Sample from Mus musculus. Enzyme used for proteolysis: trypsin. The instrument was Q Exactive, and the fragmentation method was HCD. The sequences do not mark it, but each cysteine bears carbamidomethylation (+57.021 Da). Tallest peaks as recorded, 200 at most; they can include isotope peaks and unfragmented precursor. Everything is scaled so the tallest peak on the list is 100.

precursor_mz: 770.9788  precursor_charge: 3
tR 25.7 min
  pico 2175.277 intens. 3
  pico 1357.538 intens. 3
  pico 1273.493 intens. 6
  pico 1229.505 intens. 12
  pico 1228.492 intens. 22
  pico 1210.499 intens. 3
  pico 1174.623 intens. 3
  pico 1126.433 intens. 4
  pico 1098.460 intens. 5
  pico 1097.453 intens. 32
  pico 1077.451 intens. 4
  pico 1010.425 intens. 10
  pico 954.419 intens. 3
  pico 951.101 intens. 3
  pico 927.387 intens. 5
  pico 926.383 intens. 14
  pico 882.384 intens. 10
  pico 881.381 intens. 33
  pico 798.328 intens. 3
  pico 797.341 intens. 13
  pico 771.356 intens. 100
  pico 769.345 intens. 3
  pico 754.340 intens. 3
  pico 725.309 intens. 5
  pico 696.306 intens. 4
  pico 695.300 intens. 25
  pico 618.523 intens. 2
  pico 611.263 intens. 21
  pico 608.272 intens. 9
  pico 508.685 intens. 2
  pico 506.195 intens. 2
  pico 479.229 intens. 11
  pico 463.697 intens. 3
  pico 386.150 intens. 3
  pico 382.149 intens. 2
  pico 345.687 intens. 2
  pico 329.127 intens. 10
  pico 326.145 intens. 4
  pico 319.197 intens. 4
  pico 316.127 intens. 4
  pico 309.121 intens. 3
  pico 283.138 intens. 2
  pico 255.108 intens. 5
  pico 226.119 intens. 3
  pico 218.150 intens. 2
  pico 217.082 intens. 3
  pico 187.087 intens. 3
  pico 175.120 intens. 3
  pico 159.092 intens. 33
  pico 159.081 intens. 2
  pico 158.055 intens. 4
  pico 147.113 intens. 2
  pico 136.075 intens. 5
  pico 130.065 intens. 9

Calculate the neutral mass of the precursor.
From (m/z − 1.00728) × 3 we get 2309.915 Da.

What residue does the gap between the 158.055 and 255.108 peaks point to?
Observed 97.053, residue mass 97.053, matched to proline (P).

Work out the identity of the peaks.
{"881.381": "y7", "159.092": "imm(W)", "1097.453": "y9", "695.300": "y6", "1228.492": "y10", "611.263": "internal PACGPQ", "1229.505": "y10 M+1", "479.229": "y4", "1010.425": "y8", "329.127": "internal PAC", "882.384": "y7 M+1", "608.272": "y5", "1098.460": "y9 M+1", "255.108": "b2", "158.055": "b1", "316.127": "internal WE", "319.197": "y3", "1077.451": "y18 2+", "326.145": "b3", "696.306": "y6 M+1", "386.150": "internal PACG", "1210.499": "y10-H2O", "1357.538": "y11", "226.119": "internal PQ", "217.082": "internal SE", "309.121": "b3-NH3", "147.113": "y1", "283.138": "internal GPQ", "218.150": "y2"}

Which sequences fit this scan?
(carb)-NPACGPQWEMSEWSECTAK (prob. 0.85)

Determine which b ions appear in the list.
b1, b2 and b3.

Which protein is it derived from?
ADAMTS-like protein 2 (Adamtsl2, Q7TSK7), residues 688 to 706.

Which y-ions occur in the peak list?
y1, y2, y3, y4, y5, y6, y7, y8, y9, y10, y11 and y18.

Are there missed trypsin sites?
No, none.